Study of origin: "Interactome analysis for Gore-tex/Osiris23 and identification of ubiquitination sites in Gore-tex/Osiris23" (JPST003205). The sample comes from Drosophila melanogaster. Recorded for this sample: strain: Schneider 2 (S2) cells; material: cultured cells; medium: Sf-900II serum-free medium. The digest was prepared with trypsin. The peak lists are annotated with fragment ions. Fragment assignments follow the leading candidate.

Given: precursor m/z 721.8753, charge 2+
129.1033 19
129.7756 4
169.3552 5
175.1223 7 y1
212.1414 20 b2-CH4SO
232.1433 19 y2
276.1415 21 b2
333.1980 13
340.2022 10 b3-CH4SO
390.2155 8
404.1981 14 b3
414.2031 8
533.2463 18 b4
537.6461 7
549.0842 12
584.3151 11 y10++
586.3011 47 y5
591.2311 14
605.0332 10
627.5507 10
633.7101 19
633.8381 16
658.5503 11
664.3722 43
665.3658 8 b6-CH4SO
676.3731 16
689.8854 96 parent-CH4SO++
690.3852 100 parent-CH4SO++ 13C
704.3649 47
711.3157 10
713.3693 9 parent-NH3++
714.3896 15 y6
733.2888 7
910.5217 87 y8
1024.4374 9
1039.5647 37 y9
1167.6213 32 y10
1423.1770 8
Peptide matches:
1. M(+15.99)KQEPVKPQEGR (99%)
Molecular formula: C60H103N19O20S | Monoisotopic mass: 1441.7347 Da | Bonds covered: 7 of 11 | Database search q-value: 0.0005 | From protein: Ras-like GTP-binding protein Rho1 (Rho1, P48148) | Location: 134-145 | Taxon: Drosophila melanogaster | Neutral mass: 1441.736 Da | Stretches of unproven order: M1-K2, P5-V6, P8-E10